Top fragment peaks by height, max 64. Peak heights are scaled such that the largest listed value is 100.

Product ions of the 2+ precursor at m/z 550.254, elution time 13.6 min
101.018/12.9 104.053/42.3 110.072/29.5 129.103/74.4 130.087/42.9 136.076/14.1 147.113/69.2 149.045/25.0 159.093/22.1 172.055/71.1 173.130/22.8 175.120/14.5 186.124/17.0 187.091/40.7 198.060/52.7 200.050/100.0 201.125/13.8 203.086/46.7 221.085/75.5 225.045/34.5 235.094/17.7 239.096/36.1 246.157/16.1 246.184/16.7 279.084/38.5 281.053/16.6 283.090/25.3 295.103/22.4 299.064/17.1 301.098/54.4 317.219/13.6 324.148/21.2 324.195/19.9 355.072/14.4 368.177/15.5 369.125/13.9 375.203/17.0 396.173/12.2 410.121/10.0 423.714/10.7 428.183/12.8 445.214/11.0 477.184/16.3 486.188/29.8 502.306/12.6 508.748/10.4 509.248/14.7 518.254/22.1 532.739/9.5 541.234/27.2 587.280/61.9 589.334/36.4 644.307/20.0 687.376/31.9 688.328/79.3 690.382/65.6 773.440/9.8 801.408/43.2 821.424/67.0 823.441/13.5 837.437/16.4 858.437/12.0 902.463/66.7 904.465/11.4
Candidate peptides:
1. M(ox)MMTSGQAVK	0.55
2. MM(ox)MTSGQAVK	0.45
The doubt is over which residue is modified.
Observed mass: 1098.493 Da
Fragment annotation for the first candidate:
101.018/12.9 [none] 104.053/42.3 [M immonium] 110.072/29.5 [none] 129.103/74.4 [y1-H2O] 130.087/42.9 [y1-NH3] 136.076/14.1 [none] 147.113/69.2 [y1] 149.045/25.0 [none] 159.093/22.1 [none] 172.055/71.1 [none] 173.130/22.8 [none] 175.120/14.5 [none] 186.124/17.0 [none] 187.091/40.7 [none] 198.060/52.7 [none] 200.050/100.0 [none] 201.125/13.8 [none] 203.086/46.7 [none] 221.085/75.5 [none] 225.045/34.5 [none] 235.094/17.7 [none] 239.096/36.1 [none] 246.157/16.1 [none] 246.184/16.7 [y2] 279.084/38.5 [b2] 281.053/16.6 [none] 283.090/25.3 [none] 295.103/22.4 [none] 299.064/17.1 [none] 301.098/54.4 [none] 317.219/13.6 [y3] 324.148/21.2 [none] 324.195/19.9 [none] 355.072/14.4 [none] 368.177/15.5 [none] 369.125/13.9 [none] 375.203/17.0 [none] 396.173/12.2 [none] 410.121/10.0 [b3] 423.714/10.7 [none] 428.183/12.8 [none] 445.214/11.0 [none] 477.184/16.3 [none] 486.188/29.8 [none] 502.306/12.6 [y5] 508.748/10.4 [none] 509.248/14.7 [none] 518.254/22.1 [parent-CH4SO++] 532.739/9.5 [none] 541.234/27.2 [none] 587.280/61.9 [none] 589.334/36.4 [y6] 644.307/20.0 [none] 687.376/31.9 [none] 688.328/79.3 [none] 690.382/65.6 [y7] 773.440/9.8 [none] 801.408/43.2 [none] 821.424/67.0 [y8] 823.441/13.5 [none] 837.437/16.4 [none] 858.437/12.0 [none] 902.463/66.7 [none] 904.465/11.4 [none]

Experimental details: The sample comes from Saccharomyces cerevisiae. Experimental condition: material: mitochondria; genotype: fmp40 deletion; method: Orbitrap Exploris 480, DDA positive mode. Protein digestion was performed with trypsin. These are HCD spectra.